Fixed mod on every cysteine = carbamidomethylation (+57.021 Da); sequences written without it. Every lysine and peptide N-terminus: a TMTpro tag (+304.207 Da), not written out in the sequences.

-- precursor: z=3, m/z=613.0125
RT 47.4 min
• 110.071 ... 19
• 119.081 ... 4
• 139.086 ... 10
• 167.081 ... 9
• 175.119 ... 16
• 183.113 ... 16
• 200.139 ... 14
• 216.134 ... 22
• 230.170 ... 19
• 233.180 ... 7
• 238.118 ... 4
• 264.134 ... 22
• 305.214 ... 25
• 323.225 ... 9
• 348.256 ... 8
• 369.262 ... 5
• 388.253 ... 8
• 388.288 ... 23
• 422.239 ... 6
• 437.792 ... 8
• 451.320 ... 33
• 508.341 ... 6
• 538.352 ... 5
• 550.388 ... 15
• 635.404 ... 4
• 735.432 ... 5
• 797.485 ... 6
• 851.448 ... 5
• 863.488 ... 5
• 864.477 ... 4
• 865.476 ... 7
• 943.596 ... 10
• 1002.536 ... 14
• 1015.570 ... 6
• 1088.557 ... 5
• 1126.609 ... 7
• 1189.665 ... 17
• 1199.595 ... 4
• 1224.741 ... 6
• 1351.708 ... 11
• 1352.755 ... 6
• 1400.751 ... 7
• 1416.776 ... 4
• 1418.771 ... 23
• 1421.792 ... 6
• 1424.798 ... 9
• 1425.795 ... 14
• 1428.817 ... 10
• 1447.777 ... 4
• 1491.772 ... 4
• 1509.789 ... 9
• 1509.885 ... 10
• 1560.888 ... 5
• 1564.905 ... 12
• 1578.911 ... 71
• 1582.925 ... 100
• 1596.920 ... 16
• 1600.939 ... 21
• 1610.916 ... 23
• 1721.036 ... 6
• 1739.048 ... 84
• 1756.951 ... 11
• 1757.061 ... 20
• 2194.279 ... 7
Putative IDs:
#1 KHS(ph)MDVK (very likely, 90%)
PTMs: phosphorylation on S3
Calculated mass: 1836.0150 Da
Mass error: +0.3 ppm
Intensity explained: 17%
Bonds covered: 4 of 6
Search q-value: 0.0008
Source protein: Phosphodiesterase (Pde8a, Q76KC6)
Protein positions: 351-357
Taxon: Rattus norvegicus
Precursor neutral mass: 1836.016 Da
Order not shown by the fragments: S3-D5
Identified fragments: 451.32 -> y1, 305.21 -> tag ion, 110.07 -> imm H, 1189.67 -> b5-H3PO4, 550.39 -> y2, 1002.54 -> y6-H3PO4, 943.60 -> b3-H3PO4, 437.79 -> b2 2+, 865.48 -> y5-H3PO4, 369.26 -> b1 2+

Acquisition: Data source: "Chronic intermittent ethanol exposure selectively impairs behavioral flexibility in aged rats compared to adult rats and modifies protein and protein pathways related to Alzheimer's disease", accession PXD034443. Sample origin: Rattus norvegicus. The sample: material: hippocampus; time: aged (70 weeks old at start); extract: phosphopeptide enrichment; tmt mix: ethanol gavage and water gavage rats; fraction: 4. The peptides come from proteins digested with trypsin. Acquisition was done on Q Exactive HF.